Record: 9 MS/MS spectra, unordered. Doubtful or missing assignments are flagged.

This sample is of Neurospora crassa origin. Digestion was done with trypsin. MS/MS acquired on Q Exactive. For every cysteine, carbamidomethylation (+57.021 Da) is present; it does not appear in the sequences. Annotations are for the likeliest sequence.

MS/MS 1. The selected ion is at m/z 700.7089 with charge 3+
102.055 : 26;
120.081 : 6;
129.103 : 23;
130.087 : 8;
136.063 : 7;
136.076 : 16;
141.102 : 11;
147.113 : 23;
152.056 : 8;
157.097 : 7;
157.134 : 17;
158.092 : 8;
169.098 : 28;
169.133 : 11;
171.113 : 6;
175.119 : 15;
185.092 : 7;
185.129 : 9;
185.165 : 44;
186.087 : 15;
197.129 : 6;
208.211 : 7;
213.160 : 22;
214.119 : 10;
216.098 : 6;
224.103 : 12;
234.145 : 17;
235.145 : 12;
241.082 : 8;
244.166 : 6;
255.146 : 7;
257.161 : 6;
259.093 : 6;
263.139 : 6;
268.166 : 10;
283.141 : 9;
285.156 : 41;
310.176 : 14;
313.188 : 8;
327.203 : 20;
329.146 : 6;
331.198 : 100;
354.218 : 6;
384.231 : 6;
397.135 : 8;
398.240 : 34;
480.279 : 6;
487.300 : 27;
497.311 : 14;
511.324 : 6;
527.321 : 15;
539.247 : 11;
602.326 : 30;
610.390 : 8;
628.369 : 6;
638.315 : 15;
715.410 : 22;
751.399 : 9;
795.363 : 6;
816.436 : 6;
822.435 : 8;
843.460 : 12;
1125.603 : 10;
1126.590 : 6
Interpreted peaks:
ion	m/z
y1-H2O	129.103
y1-NH3	130.087
PA-CO internal	141.102
y1	147.113
y3-H2O 2+	157.097
NA-CO internal	158.092
PA internal	169.098
PV-CO internal	169.133
AV internal	171.113
PS internal	185.092
a2	185.165
NA internal	186.087
PV internal	197.129
b2	213.160
VN internal	214.119
TN internal	216.098
y2	234.145
PAV internal	268.166
VNA internal	285.156
b3-NH3	310.176
y3-H2O	313.188
b3	327.203
y3	331.198
b4	398.240
b5-NH3	480.279
b5	497.311
y5	527.321
b6	610.390
y6	628.369
y8	843.460
Putative peptide: IVNAVLPAVGGS[Phospho]VTNTPVPSK
Assignment confidence: 0.90
Lower-ranked matches: IVNAVLPAVGGSVT[Phospho]NTPVPSK - 0.05

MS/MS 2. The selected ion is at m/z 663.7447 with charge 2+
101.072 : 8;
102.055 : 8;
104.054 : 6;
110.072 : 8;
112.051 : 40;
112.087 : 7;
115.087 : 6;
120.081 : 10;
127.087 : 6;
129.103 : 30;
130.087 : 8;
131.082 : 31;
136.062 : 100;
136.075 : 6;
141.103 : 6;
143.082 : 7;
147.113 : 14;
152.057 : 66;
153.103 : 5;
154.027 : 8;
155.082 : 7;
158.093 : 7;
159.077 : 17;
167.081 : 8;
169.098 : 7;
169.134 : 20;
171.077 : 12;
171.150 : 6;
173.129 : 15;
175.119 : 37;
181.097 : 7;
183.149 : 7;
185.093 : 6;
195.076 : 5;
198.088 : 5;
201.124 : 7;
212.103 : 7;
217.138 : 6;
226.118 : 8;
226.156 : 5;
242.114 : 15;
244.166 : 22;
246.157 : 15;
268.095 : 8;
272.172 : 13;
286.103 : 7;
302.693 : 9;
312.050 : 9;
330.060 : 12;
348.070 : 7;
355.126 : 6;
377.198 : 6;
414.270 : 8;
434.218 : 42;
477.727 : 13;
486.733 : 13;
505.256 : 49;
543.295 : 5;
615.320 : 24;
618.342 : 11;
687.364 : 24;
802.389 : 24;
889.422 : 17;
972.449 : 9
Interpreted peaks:
ion	m/z
imm(M)	104.054
imm(R-NH3)	112.087
a2	131.082
y1-NH3	158.093
b2	159.077
y1	175.119
b3-H3PO4	242.114
y2	246.157
y3	377.198
y4	434.218
y5	505.256
y6	618.342
y7-H3PO4	687.364
y8-H3PO4	802.389
y9-H3PO4	889.422
Putative peptide: SAT[Phospho]SDS[Phospho]LAGMAR
Assignment confidence: 0.90
Lower-ranked matches: S[Phospho]ATSDS[Phospho]LAGMAR - 0.05

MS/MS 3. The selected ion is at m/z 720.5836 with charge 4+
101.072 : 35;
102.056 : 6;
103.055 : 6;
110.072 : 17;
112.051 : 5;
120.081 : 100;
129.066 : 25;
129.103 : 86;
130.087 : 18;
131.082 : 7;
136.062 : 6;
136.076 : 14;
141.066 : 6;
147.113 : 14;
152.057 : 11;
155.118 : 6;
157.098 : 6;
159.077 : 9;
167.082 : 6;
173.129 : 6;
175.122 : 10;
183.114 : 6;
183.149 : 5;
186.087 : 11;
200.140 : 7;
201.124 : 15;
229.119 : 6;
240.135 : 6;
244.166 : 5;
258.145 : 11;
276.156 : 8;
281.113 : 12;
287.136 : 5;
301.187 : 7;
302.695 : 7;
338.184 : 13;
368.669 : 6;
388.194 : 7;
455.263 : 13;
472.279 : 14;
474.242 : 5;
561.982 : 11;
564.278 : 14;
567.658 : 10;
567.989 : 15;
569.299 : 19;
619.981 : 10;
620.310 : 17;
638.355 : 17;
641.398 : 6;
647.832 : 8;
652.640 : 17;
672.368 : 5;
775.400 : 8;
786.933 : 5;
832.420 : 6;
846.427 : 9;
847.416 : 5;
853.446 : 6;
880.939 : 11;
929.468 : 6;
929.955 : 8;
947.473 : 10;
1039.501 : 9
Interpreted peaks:
ion	m/z
a2	101.072
imm(E)	102.056
imm(H)	110.072
b2	129.066
y1-H2O	129.103
y1-NH3	130.087
imm(Y)	136.076
y1	147.113
b3	186.087
y2-H2O	258.145
y2	276.156
b4	287.136
SHL internal	338.184
y6 2+	368.669
y4	472.279
y6-H3PO4	638.355
y9-H3PO4	853.446
y11-H3PO4	1039.501
Putative peptide: GAGTNAASHLYDDDLLKADGSAPS[Phospho]PVEK
Assignment confidence: 0.90

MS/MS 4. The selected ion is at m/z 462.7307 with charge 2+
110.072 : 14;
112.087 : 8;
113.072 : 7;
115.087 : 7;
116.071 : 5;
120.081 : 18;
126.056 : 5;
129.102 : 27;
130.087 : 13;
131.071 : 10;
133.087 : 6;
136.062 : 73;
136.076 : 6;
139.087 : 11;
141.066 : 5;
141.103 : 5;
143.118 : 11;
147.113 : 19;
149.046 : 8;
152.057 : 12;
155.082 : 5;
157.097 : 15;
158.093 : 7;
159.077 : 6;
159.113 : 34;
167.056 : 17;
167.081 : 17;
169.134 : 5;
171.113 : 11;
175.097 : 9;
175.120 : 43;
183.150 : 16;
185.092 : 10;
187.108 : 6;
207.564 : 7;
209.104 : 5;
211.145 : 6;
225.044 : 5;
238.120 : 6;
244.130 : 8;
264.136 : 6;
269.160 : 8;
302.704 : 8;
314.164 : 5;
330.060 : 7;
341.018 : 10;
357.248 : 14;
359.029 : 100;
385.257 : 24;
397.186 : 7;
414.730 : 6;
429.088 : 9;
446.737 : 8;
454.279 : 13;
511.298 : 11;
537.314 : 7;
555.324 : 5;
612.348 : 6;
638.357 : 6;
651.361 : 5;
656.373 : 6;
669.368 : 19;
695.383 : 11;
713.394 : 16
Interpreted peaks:
ion	m/z
imm(R-NH3)	112.087
a2	143.118
y1-NH3	158.093
b2	171.113
y1	175.120
y3	385.257
y7-H2O 2+	397.186
y4-H3PO4	454.279
y5-H3PO4	555.324
y6-H3PO4	656.373
y7-H3PO4	713.394
Putative peptide: LGTTS[Phospho]PLR
Assignment confidence: 0.95

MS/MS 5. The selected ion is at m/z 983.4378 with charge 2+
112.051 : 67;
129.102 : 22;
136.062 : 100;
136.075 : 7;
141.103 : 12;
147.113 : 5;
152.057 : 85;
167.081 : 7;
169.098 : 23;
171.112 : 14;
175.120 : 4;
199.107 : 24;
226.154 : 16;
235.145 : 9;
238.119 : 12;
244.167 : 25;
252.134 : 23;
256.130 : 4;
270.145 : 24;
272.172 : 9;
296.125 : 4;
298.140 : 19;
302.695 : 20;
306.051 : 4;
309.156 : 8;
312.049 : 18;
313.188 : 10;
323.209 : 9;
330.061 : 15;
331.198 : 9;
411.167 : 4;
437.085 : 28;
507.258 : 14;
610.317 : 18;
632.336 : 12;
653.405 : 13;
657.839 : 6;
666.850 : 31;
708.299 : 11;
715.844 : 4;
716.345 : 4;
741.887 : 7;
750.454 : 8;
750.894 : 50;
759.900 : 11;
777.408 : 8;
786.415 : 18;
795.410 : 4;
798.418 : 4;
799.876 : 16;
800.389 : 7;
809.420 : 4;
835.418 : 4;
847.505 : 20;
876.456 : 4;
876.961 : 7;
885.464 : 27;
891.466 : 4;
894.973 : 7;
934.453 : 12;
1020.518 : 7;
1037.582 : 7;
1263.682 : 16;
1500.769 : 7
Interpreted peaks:
ion	m/z
y1-H2O	129.102
y1	147.113
a2	171.112
b2	199.107
y2-H2O	226.154
y2	244.167
b3-H2O	252.134
b3	270.145
PEA internal	298.140
y3-H3PO4	313.188
y3	411.167
b6-H3PO4	507.258
y6-H3PO4	610.317
y12-H3PO4 2+	632.336
y6	708.299
y13-H3PO4 2+	715.844
y13-H3PO4 2+ 13C	716.345
y15-H3PO4 2+	799.876
precursor-H3PO4 2+	934.453
y10-H3PO4	1037.582
y12-H3PO4	1263.682
Putative peptide: TPAPAS[Phospho]PEASRIPAES[Phospho]PK
Assignment confidence: 0.98

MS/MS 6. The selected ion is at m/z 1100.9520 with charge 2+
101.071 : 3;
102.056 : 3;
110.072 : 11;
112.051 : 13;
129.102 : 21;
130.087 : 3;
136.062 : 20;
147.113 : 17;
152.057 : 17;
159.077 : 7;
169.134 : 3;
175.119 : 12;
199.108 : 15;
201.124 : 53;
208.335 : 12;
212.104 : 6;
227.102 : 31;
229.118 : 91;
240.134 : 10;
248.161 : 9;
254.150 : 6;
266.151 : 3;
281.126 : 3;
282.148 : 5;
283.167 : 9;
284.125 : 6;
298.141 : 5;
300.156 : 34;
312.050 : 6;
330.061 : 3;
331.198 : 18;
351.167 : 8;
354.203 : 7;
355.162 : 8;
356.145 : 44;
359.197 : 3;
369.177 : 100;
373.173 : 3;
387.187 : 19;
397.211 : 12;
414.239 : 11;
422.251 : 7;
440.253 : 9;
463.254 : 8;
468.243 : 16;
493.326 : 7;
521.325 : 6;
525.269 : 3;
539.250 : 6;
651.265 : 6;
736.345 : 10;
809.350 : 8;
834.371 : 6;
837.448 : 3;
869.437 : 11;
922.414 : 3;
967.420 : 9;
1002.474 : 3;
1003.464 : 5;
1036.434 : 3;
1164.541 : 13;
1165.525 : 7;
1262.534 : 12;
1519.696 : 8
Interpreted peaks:
ion	m/z
imm(Q)	101.071
imm(E)	102.056
y1-H2O	129.102
y1-NH3	130.087
y1	147.113
AS internal	159.077
PT internal	199.108
a2	201.124
PE internal	227.102
b2	229.118
b3-H2O	282.148
b3	300.156
y3	331.198
PEE internal	356.145
b4-H2O	369.177
b4	387.187
y4-H3PO4	414.239
b5-H2O	468.243
y8-H3PO4	869.437
y8	967.420
y9-H3PO4	1036.434
y11-H3PO4	1262.534
Putative peptide: DLASVPEEPES[Phospho]PTEQT[Phospho]PSK
Assignment confidence: 0.98

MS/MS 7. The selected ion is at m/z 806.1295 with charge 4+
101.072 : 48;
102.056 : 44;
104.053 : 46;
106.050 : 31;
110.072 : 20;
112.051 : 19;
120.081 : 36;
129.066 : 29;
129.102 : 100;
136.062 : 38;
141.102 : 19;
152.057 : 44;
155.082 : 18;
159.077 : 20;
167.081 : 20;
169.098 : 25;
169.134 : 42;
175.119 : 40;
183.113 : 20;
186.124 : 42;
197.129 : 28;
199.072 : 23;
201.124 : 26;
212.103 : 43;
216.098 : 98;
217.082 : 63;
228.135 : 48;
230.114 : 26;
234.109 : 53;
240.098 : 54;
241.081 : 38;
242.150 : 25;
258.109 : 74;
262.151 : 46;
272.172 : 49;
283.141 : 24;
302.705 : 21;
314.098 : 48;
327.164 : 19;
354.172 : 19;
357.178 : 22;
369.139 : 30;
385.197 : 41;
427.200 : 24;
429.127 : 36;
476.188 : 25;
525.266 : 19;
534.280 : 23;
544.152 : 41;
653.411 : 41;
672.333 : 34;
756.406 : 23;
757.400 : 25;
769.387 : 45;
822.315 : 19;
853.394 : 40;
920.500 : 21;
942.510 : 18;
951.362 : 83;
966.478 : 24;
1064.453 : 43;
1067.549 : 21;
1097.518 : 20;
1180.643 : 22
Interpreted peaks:
ion	m/z
imm(Q)	101.072
imm(E)	102.056
imm(M)	104.053
y1	106.050
y2-H2O	216.098
y2-NH3	217.082
y2	234.109
GAE-H2O internal	240.098
GAE internal	258.109
QEV internal	357.178
b9-H3PO4 2+	427.200
b9 2+	476.188
b9-H3PO4	853.394
b9	951.362
b10-H3PO4	966.478
b10	1064.453
b11-H3PO4	1097.518
Putative peptide: RGQS[Phospho]GQGAELMPVADRPSTATALQEQEVQS
Assignment confidence: 0.60

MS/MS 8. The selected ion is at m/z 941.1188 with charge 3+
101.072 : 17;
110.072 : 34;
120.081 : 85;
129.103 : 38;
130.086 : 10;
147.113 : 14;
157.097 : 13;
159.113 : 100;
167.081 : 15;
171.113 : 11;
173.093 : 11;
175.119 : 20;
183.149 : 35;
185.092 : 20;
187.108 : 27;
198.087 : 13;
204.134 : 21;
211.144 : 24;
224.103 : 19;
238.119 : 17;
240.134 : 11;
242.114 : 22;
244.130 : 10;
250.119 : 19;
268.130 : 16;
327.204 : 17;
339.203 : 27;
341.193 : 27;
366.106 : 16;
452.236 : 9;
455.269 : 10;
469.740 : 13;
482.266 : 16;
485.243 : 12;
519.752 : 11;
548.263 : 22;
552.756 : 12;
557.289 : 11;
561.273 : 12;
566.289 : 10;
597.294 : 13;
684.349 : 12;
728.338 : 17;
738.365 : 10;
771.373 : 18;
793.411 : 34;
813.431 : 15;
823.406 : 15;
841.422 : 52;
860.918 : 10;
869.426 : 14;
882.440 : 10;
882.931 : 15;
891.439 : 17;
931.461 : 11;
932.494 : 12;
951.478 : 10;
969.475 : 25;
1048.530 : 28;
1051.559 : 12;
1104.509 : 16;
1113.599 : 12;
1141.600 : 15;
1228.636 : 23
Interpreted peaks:
ion	m/z
imm(Q)	101.072
imm(H)	110.072
imm(F)	120.081
y1-H2O	129.103
y1-NH3	130.086
y1	147.113
b2	171.113
AAP internal	240.134
PIQ internal	339.203
PST[Phospho] internal	366.106
b9 2+	469.740
y4	482.266
y11-H3PO4 2+	566.289
y5	597.294
b7	728.338
y7	793.411
a8	813.431
b8-H2O	823.406
b8	841.422
y9	951.478
y10	1048.530
b10	1051.559
Putative peptide: LGHSEFGLPIQSAAPST[Phospho]PGTPVDSTFK
Assignment confidence: 0.75
Lower-ranked matches: LGHSEFGLPIQSAAPS[Phospho]TPGTPVDSTFK - 0.10

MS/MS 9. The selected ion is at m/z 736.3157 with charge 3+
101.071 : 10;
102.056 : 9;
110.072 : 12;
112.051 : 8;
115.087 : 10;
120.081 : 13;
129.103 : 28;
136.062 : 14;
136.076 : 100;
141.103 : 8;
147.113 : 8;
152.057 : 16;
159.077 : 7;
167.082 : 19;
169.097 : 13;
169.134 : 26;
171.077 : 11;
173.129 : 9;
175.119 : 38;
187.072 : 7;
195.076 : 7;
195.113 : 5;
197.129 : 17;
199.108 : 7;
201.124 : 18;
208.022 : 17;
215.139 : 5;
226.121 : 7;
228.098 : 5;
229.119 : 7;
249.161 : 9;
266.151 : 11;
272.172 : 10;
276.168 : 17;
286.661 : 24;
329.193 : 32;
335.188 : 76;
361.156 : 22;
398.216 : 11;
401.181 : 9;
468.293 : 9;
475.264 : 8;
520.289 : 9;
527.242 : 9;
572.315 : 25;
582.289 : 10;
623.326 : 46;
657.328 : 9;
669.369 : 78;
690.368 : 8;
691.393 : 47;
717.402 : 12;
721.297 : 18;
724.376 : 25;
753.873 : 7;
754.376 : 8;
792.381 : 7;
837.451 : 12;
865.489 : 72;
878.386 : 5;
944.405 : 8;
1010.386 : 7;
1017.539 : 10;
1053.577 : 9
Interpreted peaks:
ion	m/z
imm(Q)	101.071
imm(Y)	136.076
b2-H2O	171.077
y1	175.119
b3-H2O	228.098
y3	329.193
y6 2+	361.156
y4-H3PO4	398.216
PVQSD internal	527.242
b7-H3PO4	582.289
y6-H3PO4	623.326
y6	721.297
y7-H3PO4	724.376
y8-H3PO4	837.451
b10	1010.386
Putative peptide: STGAS[Phospho]PVQSDVYITPQS[Phospho]PGR
Assignment confidence: 0.50
Lower-ranked matches: S[Phospho]TGASPVQSDVYITPQS[Phospho]PGR - 0.20; ST[Phospho]GASPVQSDVYITPQS[Phospho]PGR - 0.10; STGASPVQS[Phospho]DVYITPQS[Phospho]PGR - 0.05